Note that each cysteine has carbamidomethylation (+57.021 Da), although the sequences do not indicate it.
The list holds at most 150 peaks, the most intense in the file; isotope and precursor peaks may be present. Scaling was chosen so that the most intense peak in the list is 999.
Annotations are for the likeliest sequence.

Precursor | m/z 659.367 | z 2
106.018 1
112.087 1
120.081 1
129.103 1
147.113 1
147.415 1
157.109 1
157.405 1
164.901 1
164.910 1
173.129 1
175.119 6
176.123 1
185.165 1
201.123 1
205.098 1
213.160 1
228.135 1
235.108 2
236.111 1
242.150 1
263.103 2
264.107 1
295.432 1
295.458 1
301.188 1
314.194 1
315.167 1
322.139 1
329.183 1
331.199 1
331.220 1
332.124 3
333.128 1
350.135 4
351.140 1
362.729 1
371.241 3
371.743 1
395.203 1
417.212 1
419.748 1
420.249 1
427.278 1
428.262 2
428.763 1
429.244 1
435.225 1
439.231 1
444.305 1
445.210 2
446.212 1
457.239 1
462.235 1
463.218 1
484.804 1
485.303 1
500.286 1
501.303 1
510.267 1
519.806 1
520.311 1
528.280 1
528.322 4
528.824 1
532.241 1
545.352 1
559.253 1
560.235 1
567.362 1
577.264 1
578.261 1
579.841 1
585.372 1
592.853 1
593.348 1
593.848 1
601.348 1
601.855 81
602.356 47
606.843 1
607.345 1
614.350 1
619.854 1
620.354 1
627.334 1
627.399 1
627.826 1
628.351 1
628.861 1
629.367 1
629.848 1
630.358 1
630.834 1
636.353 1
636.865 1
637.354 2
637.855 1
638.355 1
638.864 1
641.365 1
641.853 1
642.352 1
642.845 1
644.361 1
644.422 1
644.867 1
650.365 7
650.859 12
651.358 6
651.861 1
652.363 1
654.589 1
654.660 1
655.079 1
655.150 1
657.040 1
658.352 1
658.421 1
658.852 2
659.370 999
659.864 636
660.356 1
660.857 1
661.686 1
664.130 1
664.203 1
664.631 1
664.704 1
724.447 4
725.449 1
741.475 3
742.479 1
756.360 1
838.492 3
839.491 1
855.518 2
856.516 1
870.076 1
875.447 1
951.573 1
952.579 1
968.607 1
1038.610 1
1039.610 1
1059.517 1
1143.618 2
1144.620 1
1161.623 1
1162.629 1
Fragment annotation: {"175.12": "y1 +R", "331.22": "y2 +R", "444.31": "y3 +L", "545.35": "y4 +T", "644.42": "y5 +V", "741.48": "y6 +P", "371.24": "y6(2+)", "855.52": "y7 +N", "428.26": "y7(2+)", "968.61": "y8 +I", "484.80": "y8(2+)", "528.32": "y9(2+) +S", "601.86": "y10(2+) +F", "263.10": "b2 +DF", "350.14": "b3 +S", "463.22": "b4 +I", "577.26": "b5 +N", "1143.62": "b10", "157.11": "y1-H2O", "314.19": "y2-NH3", "427.28": "y3-NH3", "627.40": "y5-NH3", "724.45": "y6-NH3", "362.73": "y6-NH3(2+)", "838.49": "y7-NH3", "419.75": "y7-NH3(2+)", "951.57": "y8-NH3", "1038.61": "y9-NH3", "519.81": "y9-NH3(2+)", "592.85": "y10-H2O(2+)", "593.35": "y10-NH3(2+)", "332.12": "b3-H2O", "445.21": "b4-H2O", "559.25": "b5-H2O", "560.24": "b5-NH3", "756.36": "b7-NH3", "235.11": "a2", "322.14": "a3", "435.23": "a4", "650.37": "p-H2O(2+)", "650.86": "p-NH3(2+)", "659.37": "p(2+)", "173.13": "int SI-CO", "201.12": "int SI", "228.14": "int IN", "315.17": "int SIN", "462.24": "int FSIN", "567.36": "int PVTLR", "112.09": "immonium R-NH3", "120.08": "immonium F", "176.12": "y1+i", "236.11": "a2+i", "264.11": "b2+i", "333.13": "b3-H2O+i", "351.14": "b3+i", "371.74": "y6(2+)+i", "420.25": "y7-NH3(2+)+i", "428.76": "y7(2+)+i", "446.21": "b4-H2O+i", "485.30": "y8(2+)+i", "520.31": "y9-NH3(2+)+i", "528.82": "y9(2+)+i", "593.85": "y10-NH3(2+)+i", "602.36": "y10(2+)+i", "651.36": "p-NH3(2+)+i", "651.86": "p-NH3(2+)+2i", "652.36": "p-NH3(2+)+3i", "725.45": "y6-NH3+i", "742.48": "y6+i", "839.49": "y7-NH3+i", "856.52": "y7+i", "952.58": "y8-NH3+i", "1039.61": "y9-NH3+i", "1144.62": "b10+i"}
Peptide: DFSINPVTLRR (0.99)
Backbone bonds with an ion: 10 of 10; Observed mass: 1316.719 Da; Order not fixed by the main ion series: none

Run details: Experimental condition: run type: standard. The spectra were recorded with HCD fragmentation. The sample consists of synthetic peptides.